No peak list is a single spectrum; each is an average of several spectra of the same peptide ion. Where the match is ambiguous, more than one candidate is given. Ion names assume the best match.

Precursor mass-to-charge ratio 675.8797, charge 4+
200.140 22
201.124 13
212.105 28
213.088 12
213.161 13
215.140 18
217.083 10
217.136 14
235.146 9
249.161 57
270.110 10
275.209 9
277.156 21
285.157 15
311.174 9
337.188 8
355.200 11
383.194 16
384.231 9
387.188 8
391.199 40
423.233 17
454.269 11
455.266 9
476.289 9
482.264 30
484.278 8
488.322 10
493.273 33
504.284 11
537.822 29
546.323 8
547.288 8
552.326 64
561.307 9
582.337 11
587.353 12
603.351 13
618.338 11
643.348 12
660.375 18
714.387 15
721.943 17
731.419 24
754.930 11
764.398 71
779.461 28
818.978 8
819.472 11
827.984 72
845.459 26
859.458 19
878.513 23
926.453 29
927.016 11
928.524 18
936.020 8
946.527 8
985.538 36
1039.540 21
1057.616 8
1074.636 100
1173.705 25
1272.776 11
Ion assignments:
275.209  y2 +KK
488.322  y4 +VN
603.351  y5 +D
878.513  y7 +FK
1074.636  y9 +PV
537.822  y9^2+
1173.705  y10 +V
587.353  y10^2+
1272.776  y11 +V
721.943  y13^2+ +GL
779.461  y14^2+ +N[Deamidated]
827.984  y15^2+ +P
552.326  y15^3+
936.020  y17^2+ +DT
277.156  b2 +YI
391.199  b3 +N
504.284  b4 +I
561.307  b5 +G
660.375  b6 +V
731.419  b7 +A
1057.616  y9-17
818.978  y15-18^2+
819.472  y15-17^2+
927.016  y17-18^2+
643.348  b6-17
714.387  b7-17
249.161  a2
476.289  a4
213.088  internal-PN[Deamidated]
213.161  internal-LV
217.083  internal-DT
270.110  internal-PN[Deamidated]G
285.157  internal-NIG
383.194  internal-PN[Deamidated]GL
384.231  internal-NIGV
387.188  internal-AVDT
482.264  internal-PN[Deamidated]GLV
Interpretation: YINIGVAVDTPN[Deamidated]GLVVPVFKDVNKK
Confidence: 99%
Share of listed intensity explained: 62%
Backbone bonds with an ion: 17 of 24
Protein: Dihydrolipoyllysine-residue acetyltransferase component of pyruvate dehydrogenase complex (aceF, P06959)
Residues: 493-517
Species: Escherichia coli
Residues whose order the peaks leave open: Y1-I2, D9-T10, G13-L14, P17-V18, F19-K20, V22-N23

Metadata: The analysed material came from Escherichia coli. The spectra were recorded with HCD fragmentation.